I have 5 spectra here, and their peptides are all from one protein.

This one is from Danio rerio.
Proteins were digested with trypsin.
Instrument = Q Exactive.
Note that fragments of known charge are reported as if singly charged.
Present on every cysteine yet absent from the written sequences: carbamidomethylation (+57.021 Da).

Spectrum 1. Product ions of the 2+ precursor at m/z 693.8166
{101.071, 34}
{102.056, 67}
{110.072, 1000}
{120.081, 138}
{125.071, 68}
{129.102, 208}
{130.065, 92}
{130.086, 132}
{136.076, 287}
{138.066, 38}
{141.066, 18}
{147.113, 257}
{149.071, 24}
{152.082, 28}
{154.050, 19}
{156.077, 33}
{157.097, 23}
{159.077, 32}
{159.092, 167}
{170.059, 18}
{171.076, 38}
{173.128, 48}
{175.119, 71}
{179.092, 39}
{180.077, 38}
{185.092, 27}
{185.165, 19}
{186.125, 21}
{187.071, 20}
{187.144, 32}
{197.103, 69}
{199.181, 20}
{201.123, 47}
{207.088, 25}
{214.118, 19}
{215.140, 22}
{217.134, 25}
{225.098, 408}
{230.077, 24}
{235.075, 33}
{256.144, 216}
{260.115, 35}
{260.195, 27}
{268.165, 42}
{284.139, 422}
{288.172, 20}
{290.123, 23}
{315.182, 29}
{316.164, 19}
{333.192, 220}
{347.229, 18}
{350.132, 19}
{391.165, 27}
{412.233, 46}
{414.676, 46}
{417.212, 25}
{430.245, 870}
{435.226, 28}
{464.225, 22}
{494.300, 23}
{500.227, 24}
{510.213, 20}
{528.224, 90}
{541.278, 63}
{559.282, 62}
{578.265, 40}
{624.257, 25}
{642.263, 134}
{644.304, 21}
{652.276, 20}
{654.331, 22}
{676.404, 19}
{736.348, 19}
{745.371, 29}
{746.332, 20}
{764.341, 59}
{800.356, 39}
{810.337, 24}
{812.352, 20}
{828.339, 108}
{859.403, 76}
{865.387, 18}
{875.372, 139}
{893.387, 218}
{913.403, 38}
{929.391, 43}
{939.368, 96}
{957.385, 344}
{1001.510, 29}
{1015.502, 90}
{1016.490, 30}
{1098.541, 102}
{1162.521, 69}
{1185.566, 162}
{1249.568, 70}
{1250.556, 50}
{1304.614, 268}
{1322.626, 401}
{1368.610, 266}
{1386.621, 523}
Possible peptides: {"HSM[Oxidation]GVNWEPWK": 0.99}
Explained peaks: 110.072 -> imm. H, 430.245 -> y3, 1386.621 -> parent, 284.139 -> internal PW, 225.098 -> b2, 957.385 -> b8, 147.113 -> y1, 333.192 -> y2, 893.387 -> b8-CH4SO, 256.144 -> internal PW-CO, 129.102 -> y1-H2O, 159.092 -> imm. W, 1185.566 -> y10-CH4SO, 642.263 -> b6, 130.086 -> y1-NH3, 828.339 -> b7, 1098.541 -> y9-CH4SO, 939.368 -> b8-H2O, 528.224 -> b5, 1015.502 -> y8, 859.403 -> y6, 1249.568 -> y10, 197.103 -> a2, 1162.521 -> y9, 102.056 -> imm. E, 541.278 -> y4-H2O, 559.282 -> y4, 414.676 -> b7++, 412.233 -> y3-H2O, 929.391 -> a8, 578.265 -> b6-CH4SO, 235.075 -> internal SM[Oxidation], 745.371 -> y5, 315.182 -> y2-H2O, 391.165 -> internal SM[Oxidation]GV, 207.088 -> b2-H2O, 624.257 -> b6-H2O, 810.337 -> b7-H2O, 500.227 -> a5, 157.097 -> internal GV, 464.225 -> b5-CH4SO, 186.125 -> internal VN-CO, 510.213 -> b5-H2O, 214.118 -> internal VN, 316.164 -> y2-NH3

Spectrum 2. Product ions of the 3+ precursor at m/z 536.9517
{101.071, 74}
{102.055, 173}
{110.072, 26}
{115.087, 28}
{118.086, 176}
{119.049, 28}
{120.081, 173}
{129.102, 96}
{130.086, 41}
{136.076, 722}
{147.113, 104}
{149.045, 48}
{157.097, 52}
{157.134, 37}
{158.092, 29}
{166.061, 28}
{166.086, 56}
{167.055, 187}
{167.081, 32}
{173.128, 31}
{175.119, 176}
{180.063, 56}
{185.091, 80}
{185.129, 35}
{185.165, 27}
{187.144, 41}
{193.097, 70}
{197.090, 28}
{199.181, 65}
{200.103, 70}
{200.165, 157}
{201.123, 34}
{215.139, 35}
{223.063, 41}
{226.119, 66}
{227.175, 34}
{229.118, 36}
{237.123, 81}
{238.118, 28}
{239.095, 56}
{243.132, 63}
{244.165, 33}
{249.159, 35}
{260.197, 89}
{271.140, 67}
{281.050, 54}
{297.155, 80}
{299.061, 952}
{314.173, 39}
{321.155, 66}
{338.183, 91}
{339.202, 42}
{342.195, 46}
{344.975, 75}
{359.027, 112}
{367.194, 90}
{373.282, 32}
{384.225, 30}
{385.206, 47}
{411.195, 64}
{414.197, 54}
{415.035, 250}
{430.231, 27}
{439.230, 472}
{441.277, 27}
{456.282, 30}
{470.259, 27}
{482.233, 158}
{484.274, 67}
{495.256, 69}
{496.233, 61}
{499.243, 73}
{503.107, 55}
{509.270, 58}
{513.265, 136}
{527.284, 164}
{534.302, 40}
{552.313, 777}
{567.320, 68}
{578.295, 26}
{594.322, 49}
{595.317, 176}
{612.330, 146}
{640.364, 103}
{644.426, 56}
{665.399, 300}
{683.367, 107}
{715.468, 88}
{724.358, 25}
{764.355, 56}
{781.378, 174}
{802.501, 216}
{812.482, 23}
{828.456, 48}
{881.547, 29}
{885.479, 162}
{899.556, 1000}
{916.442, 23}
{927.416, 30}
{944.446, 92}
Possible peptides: {"APQANIEGYILTYR": 0.99}
Explained peaks: 552.313 -> y4, 136.076 -> imm. Y, 439.230 -> y3, 665.399 -> y5, 595.317 -> b6, 175.119 -> y1, 781.378 -> b8, 102.055 -> imm. E, 885.479 -> y7, 482.233 -> b5, 612.330 -> y10-H2O++, 944.446 -> b9, 338.183 -> y2, 297.155 -> b3, 101.071 -> imm. Q, 499.243 -> y8-NH3++, 567.320 -> a6, 321.155 -> y2-NH3, 411.195 -> internal PQAN, 764.355 -> b8-NH3, 414.197 -> internal NIEG, 828.456 -> y6, 534.302 -> y4-H2O, 927.416 -> b9-NH3, 158.092 -> y1-NH3, 578.295 -> b6-NH3, 724.358 -> b7

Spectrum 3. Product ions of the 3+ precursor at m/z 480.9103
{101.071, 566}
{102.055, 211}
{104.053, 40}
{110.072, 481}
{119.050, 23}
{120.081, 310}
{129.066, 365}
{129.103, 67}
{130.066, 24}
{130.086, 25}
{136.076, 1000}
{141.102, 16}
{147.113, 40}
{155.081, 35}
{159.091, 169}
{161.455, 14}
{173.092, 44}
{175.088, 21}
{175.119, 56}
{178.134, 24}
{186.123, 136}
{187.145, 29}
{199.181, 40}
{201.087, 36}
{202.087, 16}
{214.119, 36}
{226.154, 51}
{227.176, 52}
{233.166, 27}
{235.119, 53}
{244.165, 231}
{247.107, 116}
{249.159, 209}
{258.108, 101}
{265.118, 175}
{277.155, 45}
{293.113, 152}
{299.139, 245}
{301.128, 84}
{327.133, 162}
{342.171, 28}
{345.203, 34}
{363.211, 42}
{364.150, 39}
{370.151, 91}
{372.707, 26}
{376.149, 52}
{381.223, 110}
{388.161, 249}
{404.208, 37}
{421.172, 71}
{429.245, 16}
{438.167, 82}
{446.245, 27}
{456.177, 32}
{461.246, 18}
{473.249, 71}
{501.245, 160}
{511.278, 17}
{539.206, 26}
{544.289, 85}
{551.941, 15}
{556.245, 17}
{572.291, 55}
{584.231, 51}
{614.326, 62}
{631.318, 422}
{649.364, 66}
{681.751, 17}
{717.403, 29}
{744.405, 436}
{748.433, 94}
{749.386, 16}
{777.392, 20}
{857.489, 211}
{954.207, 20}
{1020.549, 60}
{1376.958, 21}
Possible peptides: {"GAEYYILSYHPK": 0.99}
Explained peaks: 136.076 -> imm. Y, 101.071 -> a2, 110.072 -> imm. H, 744.405 -> y6, 631.318 -> y5, 129.066 -> b2, 388.161 -> internal SYH, 299.139 -> internal YY-CO, 244.165 -> y2, 857.489 -> y7, 102.055 -> imm. E, 249.159 -> internal YI-CO, 265.118 -> internal EY-CO, 327.133 -> internal YY, 501.245 -> internal LSYH, 293.113 -> internal EY, 381.223 -> y3, 258.108 -> b3, 370.151 -> internal SYH-H2O, 544.289 -> y4, 301.128 -> internal YH, 438.167 -> internal EYY-H2O, 421.172 -> b4, 129.103 -> y1-H2O, 1020.549 -> y8, 235.119 -> internal HP, 227.176 -> internal IL, 584.231 -> b5, 226.154 -> y2-H2O, 277.155 -> internal YI, 173.092 -> internal AE-CO, 363.211 -> y3-H2O, 147.113 -> y1, 199.181 -> internal IL-CO, 364.150 -> internal AEY, 201.087 -> internal AE, 456.177 -> internal EYY, 372.707 -> y6++, 130.086 -> y1-NH3, 429.245 -> y7++

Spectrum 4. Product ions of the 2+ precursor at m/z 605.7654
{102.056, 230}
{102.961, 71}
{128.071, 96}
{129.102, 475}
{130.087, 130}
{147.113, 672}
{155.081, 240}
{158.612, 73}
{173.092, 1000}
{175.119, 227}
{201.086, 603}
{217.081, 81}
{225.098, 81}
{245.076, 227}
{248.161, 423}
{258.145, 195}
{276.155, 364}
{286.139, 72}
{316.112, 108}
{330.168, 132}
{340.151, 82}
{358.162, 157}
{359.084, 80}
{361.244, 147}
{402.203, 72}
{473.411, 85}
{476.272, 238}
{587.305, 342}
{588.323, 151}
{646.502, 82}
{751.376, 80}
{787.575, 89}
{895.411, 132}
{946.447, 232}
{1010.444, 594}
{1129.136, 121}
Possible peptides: {"AEDGSM[Oxidation]QTVEK": 0.99}
Explained peaks: 173.092 -> a2, 147.113 -> y1, 201.086 -> b2, 1010.444 -> y9, 129.102 -> y1-H2O, 276.155 -> y2, 587.305 -> y5-NH3, 476.272 -> y4, 946.447 -> y9-CH4SO, 102.056 -> imm. E, 245.076 -> internal ED, 258.145 -> y2-H2O, 330.168 -> internal TVE, 895.411 -> y8, 130.087 -> y1-NH3, 316.112 -> b3, 217.081 -> internal ED-CO, 751.376 -> y6

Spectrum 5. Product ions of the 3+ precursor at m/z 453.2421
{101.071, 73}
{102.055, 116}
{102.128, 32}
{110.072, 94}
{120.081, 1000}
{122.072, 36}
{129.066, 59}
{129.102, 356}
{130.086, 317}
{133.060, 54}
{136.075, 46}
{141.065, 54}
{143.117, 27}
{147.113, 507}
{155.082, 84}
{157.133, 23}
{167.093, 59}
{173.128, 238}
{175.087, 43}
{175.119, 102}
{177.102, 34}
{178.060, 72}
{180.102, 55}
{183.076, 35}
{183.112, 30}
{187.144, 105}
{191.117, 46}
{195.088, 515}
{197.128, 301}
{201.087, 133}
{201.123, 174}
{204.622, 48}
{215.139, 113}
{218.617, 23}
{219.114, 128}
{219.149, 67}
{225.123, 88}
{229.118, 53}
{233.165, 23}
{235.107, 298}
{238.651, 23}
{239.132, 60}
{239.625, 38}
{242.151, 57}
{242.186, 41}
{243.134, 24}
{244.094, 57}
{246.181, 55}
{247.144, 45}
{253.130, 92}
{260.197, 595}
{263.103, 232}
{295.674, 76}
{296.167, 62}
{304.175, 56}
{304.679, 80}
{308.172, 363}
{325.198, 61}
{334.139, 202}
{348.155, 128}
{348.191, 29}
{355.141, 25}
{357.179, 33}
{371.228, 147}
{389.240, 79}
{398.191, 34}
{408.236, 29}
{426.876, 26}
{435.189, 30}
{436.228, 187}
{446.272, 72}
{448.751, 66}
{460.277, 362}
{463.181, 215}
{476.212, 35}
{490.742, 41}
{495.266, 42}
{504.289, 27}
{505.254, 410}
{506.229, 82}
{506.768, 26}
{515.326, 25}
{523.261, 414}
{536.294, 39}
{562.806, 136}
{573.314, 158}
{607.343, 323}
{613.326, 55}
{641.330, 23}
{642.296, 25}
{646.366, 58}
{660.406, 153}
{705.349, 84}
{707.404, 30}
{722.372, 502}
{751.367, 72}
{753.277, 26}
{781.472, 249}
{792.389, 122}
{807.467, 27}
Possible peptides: {"GHLQSLDFAEIK": 0.99}
Explained peaks: 120.081 -> imm. F, 260.197 -> y2, 195.088 -> b2, 147.113 -> y1, 722.372 -> y6, 523.261 -> b5, 505.254 -> b5-H2O, 308.172 -> b3, 460.277 -> y4, 129.102 -> y1-H2O, 607.343 -> y5, 130.086 -> y1-NH3, 235.107 -> internal DF-CO, 173.128 -> internal SL-CO, 263.103 -> internal DF, 463.181 -> internal DFAE, 334.139 -> internal DFA, 436.228 -> b4, 201.123 -> internal SL, 573.314 -> y10-H2O++, 371.228 -> y3-H2O, 201.087 -> internal AE, 219.114 -> internal FA, 348.155 -> internal FAE, 102.055 -> imm. E, 215.139 -> internal EI-CO, 110.072 -> imm. H, 253.130 -> b5-H2O++, 225.123 -> internal EI-H2O, 705.349 -> y6-NH3, 506.229 -> b5-NH3, 389.240 -> y3, 101.071 -> imm. Q, 751.367 -> b7, 167.093 -> a2, 242.151 -> internal LQ, 304.175 -> y5++, 229.118 -> internal LD, 191.117 -> internal FA-CO, 495.266 -> a5, 242.186 -> y2-H2O, 183.076 -> internal AE-H2O, 183.112 -> internal SL-H2O, 408.236 -> a4, 243.134 -> internal EI, 218.617 -> b4++

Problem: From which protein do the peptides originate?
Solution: Tenascin N (tnn, F1QSR3).

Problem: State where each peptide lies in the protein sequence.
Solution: GAEYYILSYHPK (279-290), APQANIEGYILTYR (720-733), AEDGSMQTVEK (734-744), HSMGVNWEPWK (977-987), GHLQSLDFAEIK (988-999).

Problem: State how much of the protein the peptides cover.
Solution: They cover 6% of the protein, 60 of its 1020 residues.